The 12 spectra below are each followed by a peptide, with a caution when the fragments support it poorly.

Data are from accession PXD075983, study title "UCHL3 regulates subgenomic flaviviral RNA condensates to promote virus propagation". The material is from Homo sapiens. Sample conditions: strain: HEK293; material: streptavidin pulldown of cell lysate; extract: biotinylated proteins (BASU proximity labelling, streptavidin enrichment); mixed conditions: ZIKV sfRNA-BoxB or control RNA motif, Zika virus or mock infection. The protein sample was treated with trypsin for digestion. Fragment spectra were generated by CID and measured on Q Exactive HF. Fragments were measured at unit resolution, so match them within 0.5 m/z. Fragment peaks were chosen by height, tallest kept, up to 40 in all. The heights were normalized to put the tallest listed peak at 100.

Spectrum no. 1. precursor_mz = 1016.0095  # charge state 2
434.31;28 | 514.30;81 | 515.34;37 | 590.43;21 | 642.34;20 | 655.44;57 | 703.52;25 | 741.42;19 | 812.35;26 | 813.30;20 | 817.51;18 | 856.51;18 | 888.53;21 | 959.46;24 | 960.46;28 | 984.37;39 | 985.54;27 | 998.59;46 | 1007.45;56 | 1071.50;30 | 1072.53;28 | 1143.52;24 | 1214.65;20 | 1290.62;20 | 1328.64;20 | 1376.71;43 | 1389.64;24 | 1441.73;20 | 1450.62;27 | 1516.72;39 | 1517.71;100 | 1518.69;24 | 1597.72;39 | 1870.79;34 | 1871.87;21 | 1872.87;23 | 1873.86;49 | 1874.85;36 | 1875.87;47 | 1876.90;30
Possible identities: {"(+304.21)-EFC(+57.02)AFSQ(+0.98)TLQPQNR": "80%", "(+304.21)-EFC(+57.02)AFSQTLQPQNR with an M+1 precursor": "10%"}
Neutral mass: 2030.004 Da
Fragment assignments for the leading candidate:
434.31;28 [b1] | 514.30;81 [y4] | 515.34;37 [y4 M+1] | 590.43;21 [unknown] | 642.34;20 [y5] | 655.44;57 [unknown] | 703.52;25 [unknown] | 741.42;19 [b3] | 812.35;26 [b4] | 813.30;20 [unknown] | 817.51;18 [unknown] | 856.51;18 [y7] | 888.53;21 [unknown] | 959.46;24 [b5] | 960.46;28 [unknown] | 984.37;39 [unknown] | 985.54;27 [y8] | 998.59;46 [unknown] | 1007.45;56 [p-H2O++] | 1071.50;30 [unknown] | 1072.53;28 [y9] | 1143.52;24 [unknown] | 1214.65;20 [unknown] | 1290.62;20 [y11] | 1328.64;20 [unknown] | 1376.71;43 [unknown] | 1389.64;24 [b9] | 1441.73;20 [unknown] | 1450.62;27 [y12] | 1516.72;39 [unknown] | 1517.71;100 [b10] | 1518.69;24 [b10 M+1] | 1597.72;39 [y13] | 1870.79;34 [unknown] | 1871.87;21 [unknown] | 1872.87;23 [unknown] | 1873.86;49 [unknown] | 1874.85;36 [unknown] | 1875.87;47 [unknown] | 1876.90;30 [unknown]

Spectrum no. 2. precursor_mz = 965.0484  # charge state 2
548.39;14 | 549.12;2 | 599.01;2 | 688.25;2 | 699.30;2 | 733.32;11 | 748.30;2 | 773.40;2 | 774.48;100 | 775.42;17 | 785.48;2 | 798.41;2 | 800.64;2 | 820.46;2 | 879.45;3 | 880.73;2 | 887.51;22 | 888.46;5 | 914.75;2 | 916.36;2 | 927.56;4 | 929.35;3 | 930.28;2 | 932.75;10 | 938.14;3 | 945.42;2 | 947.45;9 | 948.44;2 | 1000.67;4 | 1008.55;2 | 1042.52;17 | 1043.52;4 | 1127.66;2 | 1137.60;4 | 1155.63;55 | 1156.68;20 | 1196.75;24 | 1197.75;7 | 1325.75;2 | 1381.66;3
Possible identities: {"LDDIFEPVLIPEPK(+304.21)": "90%"}
PTMs: a TMTpro tag on K14; Monoisotopic mass: 1928.0831 Da; Share of listed intensity explained: 84%; Neutral mass: 1928.082 Da; Residues the ladder does not order: L1-F5, P7-V8, P11-E12, P13-K14
Fragment assignments:
548.39;14 [y2] | 549.12;2 [unknown] | 599.01;2 [unknown] | 688.25;2 [unknown] | 699.30;2 [unknown] | 733.32;11 [b6] | 748.30;2 [unknown] | 773.40;2 [unknown] | 774.48;100 [y4] | 775.42;17 [y4 M+1] | 785.48;2 [unknown] | 798.41;2 [unknown] | 800.64;2 [unknown] | 820.46;2 [unknown] | 879.45;3 [unknown] | 880.73;2 [unknown] | 887.51;22 [y5] | 888.46;5 [y5 M+1] | 914.75;2 [unknown] | 916.36;2 [unknown] | 927.56;4 [unknown] | 929.35;3 [b8] | 930.28;2 [b8 M+1] | 932.75;10 [unknown] | 938.14;3 [unknown] | 945.42;2 [unknown] | 947.45;9 [unknown] | 948.44;2 [unknown] | 1000.67;4 [y6] | 1008.55;2 [unknown] | 1042.52;17 [b9] | 1043.52;4 [b9 M+1] | 1127.66;2 [unknown] | 1137.60;4 [b10-H2O] | 1155.63;55 [b10] | 1156.68;20 [b10 M+1] | 1196.75;24 [y8] | 1197.75;7 [y8 M+1] | 1325.75;2 [y9] | 1381.66;3 [b12]

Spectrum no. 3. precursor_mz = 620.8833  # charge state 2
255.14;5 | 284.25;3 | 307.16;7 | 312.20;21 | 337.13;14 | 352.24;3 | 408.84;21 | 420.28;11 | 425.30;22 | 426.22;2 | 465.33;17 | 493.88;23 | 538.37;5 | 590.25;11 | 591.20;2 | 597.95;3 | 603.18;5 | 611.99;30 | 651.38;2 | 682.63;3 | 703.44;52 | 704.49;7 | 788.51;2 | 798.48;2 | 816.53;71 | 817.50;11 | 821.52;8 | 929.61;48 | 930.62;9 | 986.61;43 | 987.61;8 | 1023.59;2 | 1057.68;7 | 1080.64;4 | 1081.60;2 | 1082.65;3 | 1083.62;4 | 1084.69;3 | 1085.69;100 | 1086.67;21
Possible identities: {"(+304.21)-DGLLIIGVH": "99%"}
PTMs: a TMTpro tag on the N-terminus; Monoisotopic mass: 1239.7512 Da; Share of listed intensity explained: 81%; Neutral mass: 1239.752 Da; Residues the ladder does not order: G2-L3
Fragment assignments:
255.14;5 [y2] | 284.25;3 [unknown] | 307.16;7 [unknown] | 312.20;21 [y3] | 337.13;14 [unknown] | 352.24;3 [unknown] | 408.84;21 [unknown] | 420.28;11 [b1] | 425.30;22 [y4] | 426.22;2 [y4 M+1] | 465.33;17 [unknown] | 493.88;23 [unknown] | 538.37;5 [y5] | 590.25;11 [b3] | 591.20;2 [b3 M+1] | 597.95;3 [unknown] | 603.18;5 [unknown] | 611.99;30 [p-H2O++] | 651.38;2 [y6] | 682.63;3 [unknown] | 703.44;52 [b4] | 704.49;7 [b4 M+1] | 788.51;2 [a5] | 798.48;2 [b5-H2O] | 816.53;71 [b5] | 817.50;11 [b5 M+1] | 821.52;8 [y8] | 929.61;48 [b6] | 930.62;9 [b6 M+1] | 986.61;43 [b7] | 987.61;8 [b7 M+1] | 1023.59;2 [unknown] | 1057.68;7 [a8] | 1080.64;4 [unknown] | 1081.60;2 [unknown] | 1082.65;3 [unknown] | 1083.62;4 [unknown] | 1084.69;3 [unknown] | 1085.69;100 [b8] | 1086.67;21 [b8 M+1]

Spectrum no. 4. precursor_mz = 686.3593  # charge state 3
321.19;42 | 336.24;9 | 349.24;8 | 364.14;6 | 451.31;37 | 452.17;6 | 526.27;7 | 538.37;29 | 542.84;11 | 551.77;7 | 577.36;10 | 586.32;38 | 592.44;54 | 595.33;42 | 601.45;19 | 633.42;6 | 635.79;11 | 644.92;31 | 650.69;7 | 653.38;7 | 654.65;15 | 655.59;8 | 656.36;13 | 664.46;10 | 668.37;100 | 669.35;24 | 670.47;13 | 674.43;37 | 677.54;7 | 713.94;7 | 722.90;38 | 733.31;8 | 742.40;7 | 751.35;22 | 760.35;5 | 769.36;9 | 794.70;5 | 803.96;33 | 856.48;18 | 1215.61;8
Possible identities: {"(+304.21)-SQYTSSGSVSSSGSK(+304.21)": "90%"}
PTMs: a TMTpro tag on the N-terminus and a TMTpro tag on K15; Monoisotopic mass: 2056.0570 Da; Share of listed intensity explained: 51%; Neutral mass: 2056.056 Da; Residues the ladder does not order: S1-S8
Fragment assignments:
321.19;42 [unknown] | 336.24;9 [unknown] | 349.24;8 [unknown] | 364.14;6 [a1] | 451.31;37 [y1] | 452.17;6 [y1 M+1] | 526.27;7 [unknown] | 538.37;29 [y2] | 542.84;11 [b8-H2O++] | 551.77;7 [b8++] | 577.36;10 [y3-H2O] | 586.32;38 [unknown] | 592.44;54 [b9-H2O++] | 595.33;42 [y3] | 601.45;19 [b9++] | 633.42;6 [unknown] | 635.79;11 [b10-H2O++] | 644.92;31 [b10++] | 650.69;7 [unknown] | 653.38;7 [unknown] | 654.65;15 [unknown] | 655.59;8 [unknown] | 656.36;13 [unknown] | 664.46;10 [y4-H2O] | 668.37;100 [unknown] | 669.35;24 [unknown] | 670.47;13 [unknown] | 674.43;37 [unknown] | 677.54;7 [unknown] | 713.94;7 [unknown] | 722.90;38 [b12-H2O++] | 733.31;8 [unknown] | 742.40;7 [unknown] | 751.35;22 [b13-H2O++ or y5-H2O] | 760.35;5 [unknown] | 769.36;9 [y5 or y13++] | 794.70;5 [unknown] | 803.96;33 [b14++] | 856.48;18 [y6] | 1215.61;8 [unknown]

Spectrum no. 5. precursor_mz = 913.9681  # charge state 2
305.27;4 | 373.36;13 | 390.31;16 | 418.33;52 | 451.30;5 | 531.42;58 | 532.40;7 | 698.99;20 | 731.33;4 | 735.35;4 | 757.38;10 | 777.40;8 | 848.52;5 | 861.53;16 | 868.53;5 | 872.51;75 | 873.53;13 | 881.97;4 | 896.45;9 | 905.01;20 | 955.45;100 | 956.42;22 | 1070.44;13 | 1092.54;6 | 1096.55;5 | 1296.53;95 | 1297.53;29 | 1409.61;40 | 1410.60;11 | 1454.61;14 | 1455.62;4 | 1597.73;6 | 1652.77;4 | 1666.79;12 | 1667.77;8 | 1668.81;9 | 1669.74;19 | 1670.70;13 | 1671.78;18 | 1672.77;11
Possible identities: {"(+304.21)-LLPEDGYSC(+57.02)DVVR": "99%"}
PTMs: a TMTpro tag on the N-terminus and carbamidomethylation on C9; Monoisotopic mass: 1825.9205 Da; Share of listed intensity explained: 77%; Neutral mass: 1825.922 Da; Residues the ladder does not order: P3-E4, G6-Y7, S8-D10
Fragment assignments:
305.27;4 [unknown] | 373.36;13 [y3] | 390.31;16 [a1] | 418.33;52 [b1] | 451.30;5 [unknown] | 531.42;58 [b2] | 532.40;7 [b2 M+1] | 698.99;20 [unknown] | 731.33;4 [unknown] | 735.35;4 [y6] | 757.38;10 [b4] | 777.40;8 [unknown] | 848.52;5 [unknown] | 861.53;16 [unknown] | 868.53;5 [unknown] | 872.51;75 [b5] | 873.53;13 [b5 M+1] | 881.97;4 [unknown] | 896.45;9 [unknown] | 905.01;20 [p-H2O++] | 955.45;100 [y8] | 956.42;22 [y8 M+1] | 1070.44;13 [y9] | 1092.54;6 [b7] | 1096.55;5 [unknown] | 1296.53;95 [y11] | 1297.53;29 [y11 M+1] | 1409.61;40 [y12] | 1410.60;11 [y12 M+1] | 1454.61;14 [b10] | 1455.62;4 [b10 M+1] | 1597.73;6 [unknown] | 1652.77;4 [b12] | 1666.79;12 [unknown] | 1667.77;8 [unknown] | 1668.81;9 [unknown] | 1669.74;19 [unknown] | 1670.70;13 [unknown] | 1671.78;18 [unknown] | 1672.77;11 [unknown]

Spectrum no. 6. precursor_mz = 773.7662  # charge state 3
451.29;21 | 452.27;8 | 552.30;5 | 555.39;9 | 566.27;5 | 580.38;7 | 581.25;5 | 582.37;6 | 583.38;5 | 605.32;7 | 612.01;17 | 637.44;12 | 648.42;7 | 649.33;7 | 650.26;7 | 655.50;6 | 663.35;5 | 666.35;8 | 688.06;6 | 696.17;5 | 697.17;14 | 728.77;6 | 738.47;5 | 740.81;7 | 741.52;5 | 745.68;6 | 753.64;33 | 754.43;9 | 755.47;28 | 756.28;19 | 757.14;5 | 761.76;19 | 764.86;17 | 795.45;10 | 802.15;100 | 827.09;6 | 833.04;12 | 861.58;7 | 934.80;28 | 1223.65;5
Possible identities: {"(+304.21)-GSTGM(+15.99)EILLSTLENTK(+304.21) with an M+1 precursor": "90%"}
PTMs: a TMTpro tag on the N-terminus, oxidation on M5 and a TMTpro tag on K16; Monoisotopic mass: 2317.2696 Da; Share of listed intensity explained: 37%; Neutral mass: 2318.277 Da (M+1 peak); Residues the ladder does not order: G1-L8, T11-L12
Fragment assignments:
451.29;21 [y1] | 452.27;8 [y1 M+1] | 552.30;5 [y2] | 555.39;9 [b8++] | 566.27;5 [unknown] | 580.38;7 [unknown] | 581.25;5 [unknown] | 582.37;6 [unknown] | 583.38;5 [unknown] | 605.32;7 [y8++] | 612.01;17 [b9++] | 637.44;12 [unknown] | 648.42;7 [y3-H2O] | 649.33;7 [y3-NH3] | 650.26;7 [unknown] | 655.50;6 [b10++] | 663.35;5 [unknown] | 666.35;8 [y3] | 688.06;6 [unknown] | 696.17;5 [unknown] | 697.17;14 [b11-H2O++] | 728.77;6 [unknown] | 738.47;5 [unknown] | 740.81;7 [unknown] | 741.52;5 [unknown] | 745.68;6 [unknown] | 753.64;33 [b12-H2O++] | 754.43;9 [unknown] | 755.47;28 [unknown] | 756.28;19 [unknown] | 757.14;5 [unknown] | 761.76;19 [unknown] | 764.86;17 [unknown] | 795.45;10 [y4] | 802.15;100 [unknown] | 827.09;6 [b13++] | 833.04;12 [unknown] | 861.58;7 [unknown] | 934.80;28 [b15++] | 1223.65;5 [unknown]

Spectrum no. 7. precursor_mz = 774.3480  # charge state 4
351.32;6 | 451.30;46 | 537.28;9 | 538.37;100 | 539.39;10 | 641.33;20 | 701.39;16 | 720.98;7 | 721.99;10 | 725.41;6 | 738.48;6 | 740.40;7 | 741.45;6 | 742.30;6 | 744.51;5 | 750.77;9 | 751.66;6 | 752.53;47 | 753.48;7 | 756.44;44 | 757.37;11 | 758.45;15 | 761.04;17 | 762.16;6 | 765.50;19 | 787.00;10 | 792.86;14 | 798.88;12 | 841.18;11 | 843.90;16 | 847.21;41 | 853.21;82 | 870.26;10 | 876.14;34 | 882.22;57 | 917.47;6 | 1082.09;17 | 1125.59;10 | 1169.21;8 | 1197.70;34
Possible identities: {"GHYESGSGQTSGFGQHESGSGQSSGYSK(+304.21)": "90%"}
PTMs: a TMTpro tag on K28; Monoisotopic mass: 3093.3621 Da; Share of listed intensity explained: 57%; Neutral mass: 3093.363 Da; Residues the ladder does not order: G1-E4, G6-S18, G19-Q22
Fragment assignments:
351.32;6 [y3++] | 451.30;46 [y1] | 537.28;9 [unknown] | 538.37;100 [y2] | 539.39;10 [y2 M+1] | 641.33;20 [unknown] | 701.39;16 [y3] | 720.98;7 [unknown] | 721.99;10 [b22+++] | 725.41;6 [unknown] | 738.48;6 [unknown] | 740.40;7 [y4-H2O] | 741.45;6 [unknown] | 742.30;6 [unknown] | 744.51;5 [unknown] | 750.77;9 [b23+++] | 751.66;6 [unknown] | 752.53;47 [unknown] | 753.48;7 [unknown] | 756.44;44 [unknown] | 757.37;11 [unknown] | 758.45;15 [y4] | 761.04;17 [unknown] | 762.16;6 [unknown] | 765.50;19 [unknown] | 787.00;10 [unknown] | 792.86;14 [unknown] | 798.88;12 [unknown] | 841.18;11 [y23+++] | 843.90;16 [unknown] | 847.21;41 [unknown] | 853.21;82 [b26+++] | 870.26;10 [y24+++] | 876.14;34 [unknown] | 882.22;57 [b27+++] | 917.47;6 [b18++] | 1082.09;17 [b22++] | 1125.59;10 [b23++] | 1169.21;8 [b24++] | 1197.70;34 [b25++]

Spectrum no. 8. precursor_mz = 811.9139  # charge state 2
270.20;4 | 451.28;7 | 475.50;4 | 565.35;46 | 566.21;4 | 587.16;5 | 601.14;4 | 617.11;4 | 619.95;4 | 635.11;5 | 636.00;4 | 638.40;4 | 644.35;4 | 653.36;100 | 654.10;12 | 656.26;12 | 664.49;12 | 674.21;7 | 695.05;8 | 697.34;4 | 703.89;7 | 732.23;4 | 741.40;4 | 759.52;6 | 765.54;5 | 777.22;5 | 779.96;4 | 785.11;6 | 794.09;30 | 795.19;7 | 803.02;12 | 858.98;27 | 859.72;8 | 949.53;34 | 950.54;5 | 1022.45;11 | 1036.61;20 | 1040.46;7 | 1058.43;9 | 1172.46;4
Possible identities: {"ESTPGDSPSTVNK(+304.21)": "99%"}
PTMs: a TMTpro tag on K13; Monoisotopic mass: 1621.8120 Da; Share of listed intensity explained: 67%; Neutral mass: 1621.813 Da; Residues the ladder does not order: E1-S2, P4-D6, P8-S9
Fragment assignments:
270.20;4 [unknown] | 451.28;7 [y1] | 475.50;4 [y6++] | 565.35;46 [y2] | 566.21;4 [y2 M+1] | 587.16;5 [b6] | 601.14;4 [unknown] | 617.11;4 [unknown] | 619.95;4 [unknown] | 635.11;5 [unknown] | 636.00;4 [unknown] | 638.40;4 [unknown] | 644.35;4 [y10-H2O++] | 653.36;100 [y10++] | 654.10;12 [unknown] | 656.26;12 [b7-H2O] | 664.49;12 [y3] | 674.21;7 [b7] | 695.05;8 [y11-H2O++] | 697.34;4 [unknown] | 703.89;7 [y11++] | 732.23;4 [unknown] | 741.40;4 [unknown] | 759.52;6 [unknown] | 765.54;5 [y4] | 777.22;5 [unknown] | 779.96;4 [unknown] | 785.11;6 [unknown] | 794.09;30 [unknown] | 795.19;7 [unknown] | 803.02;12 [p-H2O++] | 858.98;27 [unknown] | 859.72;8 [unknown] | 949.53;34 [y6] | 950.54;5 [y6 M+1] | 1022.45;11 [unknown] | 1036.61;20 [y7] | 1040.46;7 [b11-H2O] | 1058.43;9 [b11] | 1172.46;4 [b12]

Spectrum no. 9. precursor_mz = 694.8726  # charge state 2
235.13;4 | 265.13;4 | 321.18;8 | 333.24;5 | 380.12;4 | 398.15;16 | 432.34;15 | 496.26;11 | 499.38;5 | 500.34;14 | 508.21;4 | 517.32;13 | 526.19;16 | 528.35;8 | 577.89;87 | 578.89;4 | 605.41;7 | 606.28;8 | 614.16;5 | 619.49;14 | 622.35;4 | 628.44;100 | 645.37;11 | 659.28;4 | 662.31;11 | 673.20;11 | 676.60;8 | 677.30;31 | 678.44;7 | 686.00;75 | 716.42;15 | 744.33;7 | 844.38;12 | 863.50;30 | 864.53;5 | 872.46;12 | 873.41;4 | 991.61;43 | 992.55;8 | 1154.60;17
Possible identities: {"(+304.21)-LVQAFQYTD": "99%"}
PTMs: a TMTpro tag on the N-terminus; Monoisotopic mass: 1387.7308 Da; Share of listed intensity explained: 62%; Neutral mass: 1387.731 Da; Residues the ladder does not order: L1-V2, T8-D9
Fragment assignments:
235.13;4 [y2] | 265.13;4 [unknown] | 321.18;8 [unknown] | 333.24;5 [unknown] | 380.12;4 [y3-H2O] | 398.15;16 [y3] | 432.34;15 [unknown] | 496.26;11 [unknown] | 499.38;5 [b2-H2O] | 500.34;14 [b2-NH3] | 508.21;4 [y4-H2O] | 517.32;13 [b2] | 526.19;16 [y4] | 528.35;8 [unknown] | 577.89;87 [unknown] | 578.89;4 [unknown] | 605.41;7 [unknown] | 606.28;8 [unknown] | 614.16;5 [unknown] | 619.49;14 [unknown] | 622.35;4 [unknown] | 628.44;100 [b3-NH3] | 645.37;11 [b3] | 659.28;4 [unknown] | 662.31;11 [unknown] | 673.20;11 [y5] | 676.60;8 [unknown] | 677.30;31 [unknown] | 678.44;7 [unknown] | 686.00;75 [p-H2O++] | 716.42;15 [b4] | 744.33;7 [y6] | 844.38;12 [unknown] | 863.50;30 [b5] | 864.53;5 [b5 M+1] | 872.46;12 [y7] | 873.41;4 [y7 M+1] | 991.61;43 [b6] | 992.55;8 [b6 M+1] | 1154.60;17 [b7]

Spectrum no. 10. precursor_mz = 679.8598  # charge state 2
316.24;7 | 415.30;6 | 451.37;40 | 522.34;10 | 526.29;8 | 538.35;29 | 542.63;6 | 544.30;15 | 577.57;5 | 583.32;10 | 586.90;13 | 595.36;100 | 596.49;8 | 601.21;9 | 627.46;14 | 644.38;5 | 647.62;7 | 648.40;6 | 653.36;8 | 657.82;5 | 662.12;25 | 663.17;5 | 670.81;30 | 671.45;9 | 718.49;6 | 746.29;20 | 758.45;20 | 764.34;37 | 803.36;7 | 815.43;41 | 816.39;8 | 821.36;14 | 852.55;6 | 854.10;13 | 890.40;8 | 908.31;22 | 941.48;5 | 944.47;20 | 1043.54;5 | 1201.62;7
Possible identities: {"SVEVEGYGSK(+304.21)": "99%"}
PTMs: a TMTpro tag on K10; Monoisotopic mass: 1357.7050 Da; Share of listed intensity explained: 81%; Neutral mass: 1357.705 Da; Residues the ladder does not order: S1-V2
Fragment assignments:
316.24;7 [b3] | 415.30;6 [b4] | 451.37;40 [y1] | 522.34;10 [y7++] | 526.29;8 [b5-H2O] | 538.35;29 [y2] | 542.63;6 [unknown] | 544.30;15 [b5] | 577.57;5 [unknown] | 583.32;10 [b6-H2O] | 586.90;13 [y8++] | 595.36;100 [y3] | 596.49;8 [y3 M+1] | 601.21;9 [b6] | 627.46;14 [y9-H2O++] | 644.38;5 [unknown] | 647.62;7 [unknown] | 648.40;6 [unknown] | 653.36;8 [unknown] | 657.82;5 [unknown] | 662.12;25 [unknown] | 663.17;5 [unknown] | 670.81;30 [p-H2O++] | 671.45;9 [unknown] | 718.49;6 [unknown] | 746.29;20 [b7-H2O] | 758.45;20 [y4] | 764.34;37 [b7] | 803.36;7 [b8-H2O] | 815.43;41 [y5] | 816.39;8 [y5 M+1] | 821.36;14 [b8] | 852.55;6 [unknown] | 854.10;13 [unknown] | 890.40;8 [b9-H2O] | 908.31;22 [b9] | 941.48;5 [unknown] | 944.47;20 [y6] | 1043.54;5 [y7] | 1201.62;7 [unknown]

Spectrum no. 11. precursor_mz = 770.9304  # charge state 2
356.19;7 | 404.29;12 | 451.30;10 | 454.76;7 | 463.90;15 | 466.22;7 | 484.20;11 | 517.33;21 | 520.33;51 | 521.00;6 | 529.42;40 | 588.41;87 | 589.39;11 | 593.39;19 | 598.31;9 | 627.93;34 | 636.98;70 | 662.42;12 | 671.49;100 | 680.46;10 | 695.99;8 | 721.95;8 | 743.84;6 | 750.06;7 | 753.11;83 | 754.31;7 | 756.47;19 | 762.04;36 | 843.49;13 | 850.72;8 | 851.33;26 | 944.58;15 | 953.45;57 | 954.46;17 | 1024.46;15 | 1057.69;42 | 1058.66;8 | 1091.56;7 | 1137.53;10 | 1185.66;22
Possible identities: {"(+304.21)-VLAPASTLQSSY": "99%"}
PTMs: a TMTpro tag on the N-terminus; Monoisotopic mass: 1539.8469 Da; Share of listed intensity explained: 43%; Neutral mass: 1539.846 Da; Residues the ladder does not order: P4-A5, S10-Y12
Fragment assignments:
356.19;7 [y3] | 404.29;12 [b1] | 451.30;10 [unknown] | 454.76;7 [unknown] | 463.90;15 [unknown] | 466.22;7 [y4-H2O] | 484.20;11 [y4] | 517.33;21 [b2] | 520.33;51 [unknown] | 521.00;6 [unknown] | 529.42;40 [unknown] | 588.41;87 [b3] | 589.39;11 [b3 M+1] | 593.39;19 [unknown] | 598.31;9 [unknown] | 627.93;34 [unknown] | 636.98;70 [unknown] | 662.42;12 [unknown] | 671.49;100 [unknown] | 680.46;10 [unknown] | 695.99;8 [unknown] | 721.95;8 [unknown] | 743.84;6 [unknown] | 750.06;7 [unknown] | 753.11;83 [unknown] | 754.31;7 [unknown] | 756.47;19 [b5] | 762.04;36 [p-H2O++] | 843.49;13 [b6] | 850.72;8 [unknown] | 851.33;26 [unknown] | 944.58;15 [b7] | 953.45;57 [y9] | 954.46;17 [y9 M+1] | 1024.46;15 [y10] | 1057.69;42 [b8] | 1058.66;8 [b8 M+1] | 1091.56;7 [unknown] | 1137.53;10 [y11] | 1185.66;22 [b9]

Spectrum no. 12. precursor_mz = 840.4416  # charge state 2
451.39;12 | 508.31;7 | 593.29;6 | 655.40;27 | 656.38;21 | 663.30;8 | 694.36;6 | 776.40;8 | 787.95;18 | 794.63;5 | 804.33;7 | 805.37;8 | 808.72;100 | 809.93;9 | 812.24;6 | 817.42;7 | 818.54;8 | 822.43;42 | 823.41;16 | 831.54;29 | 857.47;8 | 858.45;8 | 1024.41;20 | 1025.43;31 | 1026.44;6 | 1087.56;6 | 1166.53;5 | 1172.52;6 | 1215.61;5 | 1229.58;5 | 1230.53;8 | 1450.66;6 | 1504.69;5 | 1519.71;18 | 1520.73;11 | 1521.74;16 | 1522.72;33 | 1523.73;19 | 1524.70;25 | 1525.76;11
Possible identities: {"(+304.21)-C(+57.02)QTQSDFGK(+304.21) with an M+1 precursor": "80%", "(+304.21)-C(+57.02)QTQ(+0.98)SDFGK(+304.21)": "15%"}
Neutral mass: 1678.869 Da (M+1 peak)
Fragment assignments for the leading candidate:
451.39;12 [y1] | 508.31;7 [y2] | 593.29;6 [b2] | 655.40;27 [y3] | 656.38;21 [unknown] | 663.30;8 [unknown] | 694.36;6 [b3] | 776.40;8 [unknown] | 787.95;18 [unknown] | 794.63;5 [unknown] | 804.33;7 [b4-H2O] | 805.37;8 [b4-NH3] | 808.72;100 [unknown] | 809.93;9 [unknown] | 812.24;6 [unknown] | 817.42;7 [unknown] | 818.54;8 [unknown] | 822.43;42 [b4] | 823.41;16 [b4 M+1] | 831.54;29 [unknown] | 857.47;8 [y5] | 858.45;8 [unknown] | 1024.41;20 [b6] | 1025.43;31 [unknown] | 1026.44;6 [unknown] | 1087.56;6 [unknown] | 1166.53;5 [unknown] | 1172.52;6 [unknown] | 1215.61;5 [unknown] | 1229.58;5 [unknown] | 1230.53;8 [unknown] | 1450.66;6 [unknown] | 1504.69;5 [unknown] | 1519.71;18 [unknown] | 1520.73;11 [unknown] | 1521.74;16 [unknown] | 1522.72;33 [unknown] | 1523.73;19 [unknown] | 1524.70;25 [unknown] | 1525.76;11 [unknown]